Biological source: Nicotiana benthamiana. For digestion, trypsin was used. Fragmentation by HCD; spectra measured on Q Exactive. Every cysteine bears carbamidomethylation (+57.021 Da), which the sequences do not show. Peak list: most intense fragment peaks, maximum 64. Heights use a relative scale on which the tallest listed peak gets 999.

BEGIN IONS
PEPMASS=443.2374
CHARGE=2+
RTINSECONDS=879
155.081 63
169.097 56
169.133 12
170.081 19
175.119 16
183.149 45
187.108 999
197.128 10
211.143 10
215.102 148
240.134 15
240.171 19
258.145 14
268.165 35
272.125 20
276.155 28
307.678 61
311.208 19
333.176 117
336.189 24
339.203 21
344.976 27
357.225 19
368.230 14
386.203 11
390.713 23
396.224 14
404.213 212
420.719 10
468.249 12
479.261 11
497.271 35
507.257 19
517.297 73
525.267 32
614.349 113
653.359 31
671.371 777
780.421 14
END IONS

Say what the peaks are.
y2+ +EK = 276.155, y3+ +G = 333.176, y4+ +A = 404.213, y5+ +I = 517.297, y6+ +P = 614.349, y6++ = 307.678, y7+ +G = 671.371, y7++ = 336.189, b2+ +DV = 215.102, b3+ +G = 272.125, y2-H2O+ = 258.145, y4-H2O+ = 386.203, y7-H2O+ = 653.359, a2+ = 187.108, internal GP = 155.081, internal PI-CO = 183.149, internal PI = 211.143, internal GPI = 268.165, internal GPIA = 339.203

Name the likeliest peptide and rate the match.
DVGPIAGEK
Est. probability: 99%